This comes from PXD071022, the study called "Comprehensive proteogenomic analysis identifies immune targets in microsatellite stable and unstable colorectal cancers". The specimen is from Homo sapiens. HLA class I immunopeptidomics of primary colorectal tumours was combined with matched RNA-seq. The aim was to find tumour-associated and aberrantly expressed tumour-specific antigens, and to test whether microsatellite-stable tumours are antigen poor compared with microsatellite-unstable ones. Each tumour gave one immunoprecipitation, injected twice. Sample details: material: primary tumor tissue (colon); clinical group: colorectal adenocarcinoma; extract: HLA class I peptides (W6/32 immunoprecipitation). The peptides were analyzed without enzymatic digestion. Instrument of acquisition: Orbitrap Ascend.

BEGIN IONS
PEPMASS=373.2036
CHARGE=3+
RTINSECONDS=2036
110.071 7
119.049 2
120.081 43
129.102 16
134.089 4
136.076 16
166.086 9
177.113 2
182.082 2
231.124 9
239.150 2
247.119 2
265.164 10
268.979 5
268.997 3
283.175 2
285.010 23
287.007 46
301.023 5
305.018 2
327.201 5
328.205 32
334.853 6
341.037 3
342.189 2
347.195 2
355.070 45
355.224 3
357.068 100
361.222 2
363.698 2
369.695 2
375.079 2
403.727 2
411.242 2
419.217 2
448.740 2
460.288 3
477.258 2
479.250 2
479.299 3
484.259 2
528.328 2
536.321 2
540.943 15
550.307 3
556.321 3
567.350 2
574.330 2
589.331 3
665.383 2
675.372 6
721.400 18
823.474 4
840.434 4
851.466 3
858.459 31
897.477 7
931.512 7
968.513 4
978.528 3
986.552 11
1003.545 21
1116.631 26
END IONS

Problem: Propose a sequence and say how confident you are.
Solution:
  MKHGQRITF (99%)

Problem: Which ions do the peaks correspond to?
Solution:
immonium H	110.071
immonium F	120.081
y1	166.086
int. GQR	342.189
b6^2+	369.695
int. HGQR	479.250
y4	536.321
y6	721.400
a7	823.474
b7	851.466
y7	858.459
y8	986.552

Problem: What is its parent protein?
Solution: DnaJ homolog subfamily A member 2 (DNAJA2, O60884), residues 225 to 233.